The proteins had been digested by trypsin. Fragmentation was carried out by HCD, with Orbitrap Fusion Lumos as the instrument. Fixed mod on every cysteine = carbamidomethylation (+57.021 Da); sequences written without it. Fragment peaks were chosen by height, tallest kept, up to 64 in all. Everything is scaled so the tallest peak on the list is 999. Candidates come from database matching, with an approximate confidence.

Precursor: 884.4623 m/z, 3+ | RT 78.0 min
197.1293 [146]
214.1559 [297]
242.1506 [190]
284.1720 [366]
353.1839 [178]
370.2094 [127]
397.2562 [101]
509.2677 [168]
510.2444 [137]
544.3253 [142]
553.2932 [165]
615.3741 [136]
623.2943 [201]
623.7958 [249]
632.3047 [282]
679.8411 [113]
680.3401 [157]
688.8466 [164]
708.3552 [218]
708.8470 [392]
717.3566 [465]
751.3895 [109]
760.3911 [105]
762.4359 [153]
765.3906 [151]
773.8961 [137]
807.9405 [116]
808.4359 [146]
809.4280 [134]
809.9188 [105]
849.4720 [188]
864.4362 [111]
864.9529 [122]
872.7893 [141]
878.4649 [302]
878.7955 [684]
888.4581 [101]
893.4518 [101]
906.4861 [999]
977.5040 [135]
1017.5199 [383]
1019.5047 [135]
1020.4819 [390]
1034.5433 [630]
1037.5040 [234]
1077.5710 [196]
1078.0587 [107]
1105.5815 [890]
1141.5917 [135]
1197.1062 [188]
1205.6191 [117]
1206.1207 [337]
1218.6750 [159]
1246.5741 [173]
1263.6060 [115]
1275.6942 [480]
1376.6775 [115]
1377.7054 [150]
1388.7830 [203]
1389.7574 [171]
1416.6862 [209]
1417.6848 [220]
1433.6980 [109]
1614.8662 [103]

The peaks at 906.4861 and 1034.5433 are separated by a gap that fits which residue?
The interval measures 128.0572 and matches glutamine (Q), residue mass 128.0586.

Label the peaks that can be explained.
284.1720 [y2 +HK], 397.2562 [y3 +I], 544.3253 [y4 +F], 762.4359 [y6 +FA], 849.4720 [y7 +S], 906.4861 [y8 +G], 1034.5433 [y9 +Q], 1105.5815 [y10 +A], 553.2932 [y10(2+)], 1218.6750 [y11 +L], 1275.6942 [y12 +G], 1388.7830 [y13 +L], 1614.8662 [y15 +PE], 807.9405 [y15(2+)], 864.9529 [y16(2+) +N], 1141.5917 [y21(2+)], 1205.6191 [y22(2+) +Q], 242.1506 [b2 +QL], 370.2094 [b3 +Q], 1037.5040 [b9], 1263.6060 [b11 +PE], 632.3047 [b11(2+)], 1376.6775 [b12 +L], 688.8466 [b12(2+)], 1433.6980 [b13 +G], 717.3566 [b13(2+)], 773.8961 [b14(2+) +L], 809.4280 [b15(2+) +A], 888.4581 [y8-H2O], 1017.5199 [y9-NH3], 509.2677 [y9-NH3(2+)], 1197.1062 [y22-NH3(2+)], 353.1839 [b3-NH3], 1019.5047 [b9-H2O], 1020.4819 [b9-NH3], 510.2444 [b9-H2O(2+)], 1246.5741 [b11-NH3], 623.2943 [b11-H2O(2+)], 623.7958 [b11-NH3(2+)], 679.8411 [b12-H2O(2+)], 680.3401 [b12-NH3(2+)], 1416.6862 [b13-NH3], 708.3552 [b13-H2O(2+)], 708.8470 [b13-NH3(2+)], 765.3906 [b14-NH3(2+)], 864.4362 [b16-H2O(2+)], 893.4518 [b17-NH3(2+)], 214.1559 [a2], 878.4649 [precursor-H2O(3+)], 878.7955 [precursor-NH3(3+)], 808.4359 [y15(2+) isotope], 1417.6848 [b13-NH3 isotope]

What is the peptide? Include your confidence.
QLQESLSHNPELGLAQGSFAFIHK (prob. 0.99)

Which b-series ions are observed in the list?
b2, b3, b9, b11, b12, b13, b14 and b15.

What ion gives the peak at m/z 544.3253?
m/z 544.3253 is y4: the last 4 residues (FIHK), charge 1+.

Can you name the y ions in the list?
y2, y3, y4, y6, y7, y8, y9, y10, y11, y12, y13, y15, y16, y21 and y22.